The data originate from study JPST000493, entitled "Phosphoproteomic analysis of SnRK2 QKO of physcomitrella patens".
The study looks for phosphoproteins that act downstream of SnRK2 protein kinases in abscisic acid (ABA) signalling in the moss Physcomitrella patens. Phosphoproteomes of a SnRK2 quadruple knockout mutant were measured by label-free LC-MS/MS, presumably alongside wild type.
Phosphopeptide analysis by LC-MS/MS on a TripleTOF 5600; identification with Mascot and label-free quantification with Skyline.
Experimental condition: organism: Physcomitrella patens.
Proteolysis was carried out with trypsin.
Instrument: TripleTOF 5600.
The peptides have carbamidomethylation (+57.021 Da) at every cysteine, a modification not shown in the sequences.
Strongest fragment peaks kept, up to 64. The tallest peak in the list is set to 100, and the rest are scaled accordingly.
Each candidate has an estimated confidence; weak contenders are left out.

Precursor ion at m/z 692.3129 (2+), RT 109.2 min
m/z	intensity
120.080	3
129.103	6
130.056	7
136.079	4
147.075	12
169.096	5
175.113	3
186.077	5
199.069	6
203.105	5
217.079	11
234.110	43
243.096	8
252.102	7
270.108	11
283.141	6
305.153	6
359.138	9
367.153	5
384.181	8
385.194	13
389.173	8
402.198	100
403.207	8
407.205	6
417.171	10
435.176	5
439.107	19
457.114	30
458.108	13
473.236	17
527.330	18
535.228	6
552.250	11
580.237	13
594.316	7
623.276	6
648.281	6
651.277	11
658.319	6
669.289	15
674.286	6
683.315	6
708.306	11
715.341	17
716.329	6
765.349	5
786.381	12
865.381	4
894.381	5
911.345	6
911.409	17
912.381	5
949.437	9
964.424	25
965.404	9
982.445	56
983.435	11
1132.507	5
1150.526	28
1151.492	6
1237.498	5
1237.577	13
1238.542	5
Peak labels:
120.080	F immonium
136.079	Y immonium
147.075	y1
217.079	y2-NH3
234.110	y2
270.108	b3-H2O
305.153	y3
384.181	y4-H2O
402.198	y4
417.171	b4-H2O
473.236	y5
580.237	b5-H2O
651.277	b6-H2O
658.319	y7
669.289	b6
683.315	precursor-H2O^2
708.306	b7-H2O
715.341	y8
786.381	y9
894.381	b9-NH3
911.409	b9
949.437	y10
964.424	b10-H2O
965.404	b10-NH3
982.445	b10
1132.507	b12-H2O
1150.526	b12
1237.577	b13
Likeliest peptide: Q[Deamidated]GTFYAGGQAPASQ - very high, 98%
Modified residues: deamidation on Q1
Mass error: +0.7 ppm
Intensity explained: 63%
Cleavages seen: 9 of 13
Observed mass: 1382.611 Da
Stretches of unproven order: Q1-F4, G8-Q9